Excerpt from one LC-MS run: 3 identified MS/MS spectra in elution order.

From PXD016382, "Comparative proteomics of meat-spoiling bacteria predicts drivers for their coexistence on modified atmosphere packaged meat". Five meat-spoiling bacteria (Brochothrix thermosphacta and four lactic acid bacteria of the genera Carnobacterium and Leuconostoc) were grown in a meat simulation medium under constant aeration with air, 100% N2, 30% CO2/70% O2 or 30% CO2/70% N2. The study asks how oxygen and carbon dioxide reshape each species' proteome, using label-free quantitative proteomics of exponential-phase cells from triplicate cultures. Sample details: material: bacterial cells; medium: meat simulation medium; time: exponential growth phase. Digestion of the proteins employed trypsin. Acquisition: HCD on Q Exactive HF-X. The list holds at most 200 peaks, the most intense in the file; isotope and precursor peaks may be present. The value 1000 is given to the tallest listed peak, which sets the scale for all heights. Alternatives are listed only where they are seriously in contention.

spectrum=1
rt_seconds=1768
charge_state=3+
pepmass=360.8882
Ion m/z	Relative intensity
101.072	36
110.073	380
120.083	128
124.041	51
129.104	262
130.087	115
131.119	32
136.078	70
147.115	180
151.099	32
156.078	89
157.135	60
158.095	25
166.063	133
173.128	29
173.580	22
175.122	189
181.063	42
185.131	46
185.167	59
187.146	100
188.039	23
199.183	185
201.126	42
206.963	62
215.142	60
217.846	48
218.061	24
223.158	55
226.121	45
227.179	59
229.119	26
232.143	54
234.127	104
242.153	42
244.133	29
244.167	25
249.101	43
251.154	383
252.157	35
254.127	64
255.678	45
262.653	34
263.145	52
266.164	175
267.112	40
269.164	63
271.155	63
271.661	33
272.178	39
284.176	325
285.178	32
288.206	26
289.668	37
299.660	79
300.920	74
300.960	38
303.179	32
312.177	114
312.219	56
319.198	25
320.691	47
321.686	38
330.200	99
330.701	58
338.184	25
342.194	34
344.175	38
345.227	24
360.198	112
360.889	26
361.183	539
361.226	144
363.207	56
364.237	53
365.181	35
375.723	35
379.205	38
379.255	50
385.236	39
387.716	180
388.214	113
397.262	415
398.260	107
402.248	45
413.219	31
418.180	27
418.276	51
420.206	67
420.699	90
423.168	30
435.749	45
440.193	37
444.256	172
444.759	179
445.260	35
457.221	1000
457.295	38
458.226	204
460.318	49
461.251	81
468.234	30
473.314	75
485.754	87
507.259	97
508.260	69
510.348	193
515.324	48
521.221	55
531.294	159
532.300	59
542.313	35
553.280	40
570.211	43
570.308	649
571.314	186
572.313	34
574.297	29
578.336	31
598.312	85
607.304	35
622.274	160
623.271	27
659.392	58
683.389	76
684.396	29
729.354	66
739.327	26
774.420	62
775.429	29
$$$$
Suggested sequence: NRADLIIHK at M+1
Assignment confidence: near certain
Alternative assignments: none
Chemical formula: C47H82N16O13
Bonds covered: 7 of 8
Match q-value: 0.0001
Annotated peaks: 110.073 imm H, 129.104 y1-H2O+, 130.087 y1-NH3+, 147.115 y1+, 254.127 b2-NH3+, 255.678 y4++, 266.164 y2-H2O+, 271.155 b2+, 284.176 y2+, 285.178 y2+ M+1, 312.219 y5++, 342.194 b3+, 364.237 internal IIH, 397.262 y3+, 440.193 b4-NH3+, 457.221 b4+, 458.226 b4+ M+1, 510.348 y4+, 542.313 a5+, 553.280 b5-NH3+, 570.308 b5+, 571.314 b5+ M+1, 572.313 b5+ M+2, 683.389 b6+, 684.396 b6+ M+1

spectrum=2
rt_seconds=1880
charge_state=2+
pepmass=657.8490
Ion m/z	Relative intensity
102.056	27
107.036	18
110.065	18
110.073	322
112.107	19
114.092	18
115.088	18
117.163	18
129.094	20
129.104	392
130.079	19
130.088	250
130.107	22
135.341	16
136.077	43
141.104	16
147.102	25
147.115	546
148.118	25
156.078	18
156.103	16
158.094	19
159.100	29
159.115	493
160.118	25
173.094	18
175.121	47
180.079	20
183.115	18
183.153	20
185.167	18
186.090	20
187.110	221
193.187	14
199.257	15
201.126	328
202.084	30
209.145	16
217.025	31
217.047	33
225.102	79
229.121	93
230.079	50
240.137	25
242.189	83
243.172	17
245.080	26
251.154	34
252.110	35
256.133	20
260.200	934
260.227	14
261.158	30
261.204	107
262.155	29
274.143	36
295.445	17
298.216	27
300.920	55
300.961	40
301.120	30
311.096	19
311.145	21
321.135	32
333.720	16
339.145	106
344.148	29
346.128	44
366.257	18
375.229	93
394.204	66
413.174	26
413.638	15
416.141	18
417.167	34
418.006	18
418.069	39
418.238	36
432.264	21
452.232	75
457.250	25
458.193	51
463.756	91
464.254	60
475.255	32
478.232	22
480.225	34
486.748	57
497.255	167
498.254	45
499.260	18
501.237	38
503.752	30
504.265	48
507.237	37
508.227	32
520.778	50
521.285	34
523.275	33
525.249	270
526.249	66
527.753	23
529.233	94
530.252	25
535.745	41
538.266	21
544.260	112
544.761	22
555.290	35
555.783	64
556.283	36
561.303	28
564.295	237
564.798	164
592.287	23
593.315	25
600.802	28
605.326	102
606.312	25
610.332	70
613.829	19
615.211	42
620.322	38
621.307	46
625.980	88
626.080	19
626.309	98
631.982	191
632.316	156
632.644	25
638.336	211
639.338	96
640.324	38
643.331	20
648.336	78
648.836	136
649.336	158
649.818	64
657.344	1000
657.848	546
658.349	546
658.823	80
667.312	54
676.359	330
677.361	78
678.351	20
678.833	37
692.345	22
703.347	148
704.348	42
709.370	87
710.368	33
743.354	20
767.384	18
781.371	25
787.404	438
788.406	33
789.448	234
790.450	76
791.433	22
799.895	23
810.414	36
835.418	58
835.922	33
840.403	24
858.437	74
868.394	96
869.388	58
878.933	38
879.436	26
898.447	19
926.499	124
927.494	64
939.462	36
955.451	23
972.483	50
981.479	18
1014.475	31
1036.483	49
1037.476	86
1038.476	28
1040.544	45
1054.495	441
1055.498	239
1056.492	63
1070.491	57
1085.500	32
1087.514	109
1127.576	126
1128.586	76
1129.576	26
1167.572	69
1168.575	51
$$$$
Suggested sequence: SVSNHIATEDIK at M+1
Assignment confidence: near certain
Alternative assignments: none
Chemical formula: C55H92N16O21
Bonds covered: 11 of 11
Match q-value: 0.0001
Protein's organism: Carnobacterium maltaromaticum
Annotated peaks: 102.056 imm E, 110.073 imm H, 129.104 y1-H2O+, 130.088 y1-NH3+, 130.107 y1-H2O+ M+1, 147.115 y1+, 148.118 y1+ M+1, 159.115 a2+, 160.118 a2+ M+1, 173.094 internal AT, 187.110 b2+, 201.126 internal DI-CO, 202.084 internal SN, 229.121 internal DI, 242.189 y2-H2O+, 243.172 y2-NH3+, 245.080 internal ED, 251.154 internal HI, 252.110 internal NH, 256.133 b3-H2O+, 260.200 y2+, 261.204 y2+ M+1, 274.143 b3+, 321.135 internal SNH-H2O, 339.145 internal SNH, 346.128 internal TED, 375.229 y3+, 417.167 internal ATED, 452.232 internal SNHI, 463.756 y8++, 464.254 y8++ M+1, 497.255 a5+, 498.254 a5+ M+1, 499.260 a5+ M+2, 507.237 b5-H2O+, 508.227 b5-NH3+, 520.778 y9++, 525.249 b5+, 526.249 b5+ M+1, 527.753 b10++, 555.290 y10-H2O++, 555.783 y10-NH3++, 556.283 y10-NH3++ M+1, 564.295 y10++, 564.798 y10++ M+1, 605.326 y5+, 613.829 y11++, 620.322 b6-H2O+, 621.307 b6-NH3+, 638.336 b6+, 639.338 b6+ M+1, 648.336 parent-H2O++, 648.836 parent-NH3++, 649.336 parent-NH3++ M+1, 657.344 parent++, 657.848 parent++ M+1, 658.349 parent++ M+2, 676.359 y6+, 677.361 y6+ M+1, 692.345 b7-NH3+, 709.370 b7+, 710.368 b7+ M+1, 789.448 y7+, 790.450 y7+ M+1, 810.414 b8+, 926.499 y8+, 939.462 b9+, 1036.483 b10-H2O+, 1037.476 b10-NH3+, 1038.476 b10-NH3+ M+1, 1040.544 y9+, 1054.495 b10+, 1055.498 b10+ M+1, 1127.576 y10+, 1128.586 y10+ M+1, 1167.572 b11+, 1168.575 b11+ M+1

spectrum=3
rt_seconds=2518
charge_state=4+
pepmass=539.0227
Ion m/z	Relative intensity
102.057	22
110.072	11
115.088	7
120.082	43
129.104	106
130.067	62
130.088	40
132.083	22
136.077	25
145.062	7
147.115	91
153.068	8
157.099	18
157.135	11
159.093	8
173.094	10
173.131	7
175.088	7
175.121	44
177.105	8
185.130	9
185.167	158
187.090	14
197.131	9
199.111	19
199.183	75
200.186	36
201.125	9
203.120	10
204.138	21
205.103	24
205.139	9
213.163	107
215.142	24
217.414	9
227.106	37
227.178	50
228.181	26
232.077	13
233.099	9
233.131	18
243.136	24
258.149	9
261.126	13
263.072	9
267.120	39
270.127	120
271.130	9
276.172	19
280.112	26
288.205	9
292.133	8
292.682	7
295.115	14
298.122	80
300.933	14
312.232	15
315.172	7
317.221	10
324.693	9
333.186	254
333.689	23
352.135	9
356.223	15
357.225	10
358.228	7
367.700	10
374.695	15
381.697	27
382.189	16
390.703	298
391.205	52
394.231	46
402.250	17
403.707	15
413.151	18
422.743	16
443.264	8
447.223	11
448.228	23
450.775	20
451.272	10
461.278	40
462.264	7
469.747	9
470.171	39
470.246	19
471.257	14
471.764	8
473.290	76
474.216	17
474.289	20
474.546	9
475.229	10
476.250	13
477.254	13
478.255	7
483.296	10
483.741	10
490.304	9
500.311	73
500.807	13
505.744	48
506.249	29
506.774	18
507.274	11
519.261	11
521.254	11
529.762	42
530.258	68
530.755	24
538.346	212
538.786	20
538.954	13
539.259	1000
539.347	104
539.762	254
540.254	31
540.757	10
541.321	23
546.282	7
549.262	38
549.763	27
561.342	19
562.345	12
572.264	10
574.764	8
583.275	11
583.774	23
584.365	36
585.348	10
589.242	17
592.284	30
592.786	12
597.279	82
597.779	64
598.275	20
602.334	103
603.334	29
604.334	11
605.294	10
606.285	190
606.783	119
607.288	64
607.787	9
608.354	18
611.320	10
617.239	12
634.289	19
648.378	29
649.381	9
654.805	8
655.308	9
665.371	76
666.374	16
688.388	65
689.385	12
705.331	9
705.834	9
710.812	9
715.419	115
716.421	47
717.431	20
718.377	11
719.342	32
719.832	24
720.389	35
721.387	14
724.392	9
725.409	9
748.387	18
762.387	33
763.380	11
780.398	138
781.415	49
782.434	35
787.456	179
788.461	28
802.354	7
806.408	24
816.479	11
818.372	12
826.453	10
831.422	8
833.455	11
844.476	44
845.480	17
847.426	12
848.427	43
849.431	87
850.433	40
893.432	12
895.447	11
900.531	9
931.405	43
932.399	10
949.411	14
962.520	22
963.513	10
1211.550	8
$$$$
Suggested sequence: RPIEDHFDSNPELEANLR at M+1
Assignment confidence: near certain
Alternative assignments: none
Chemical formula: C92H142N28O32
Bonds covered: 13 of 17
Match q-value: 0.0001
Protein's organism: Carnobacterium maltaromaticum
Annotated peaks: 102.057 imm E, 110.072 imm H, 120.082 imm F, 175.121 y1+, 288.205 y2+, 374.695 b6++, 402.250 y3+, 448.228 b7++, 471.257 y8++, 473.290 y4+, 474.289 y4+ M+1, 505.744 b8++, 506.249 b8++ M+1, 549.262 b9++, 549.763 b9++ M+1, 597.279 b10-H2O++, 597.779 b10-H2O++ M+1, 598.275 b10-H2O++ M+2, 602.334 y5+, 603.334 y5+ M+1, 604.334 y5+ M+2, 606.285 b10++, 606.783 b10++ M+1, 607.288 b10++ M+2, 607.787 b10++ M+3, 611.320 b5+, 654.805 b11++, 655.308 b11++ M+1, 710.812 b12-NH3++, 715.419 y6+, 716.421 y6+ M+1, 717.431 y6+ M+2, 720.389 a6+, 721.387 a6+ M+1, 748.387 b6+, 826.453 y7-H2O+, 895.447 b7+, 1211.550 b10+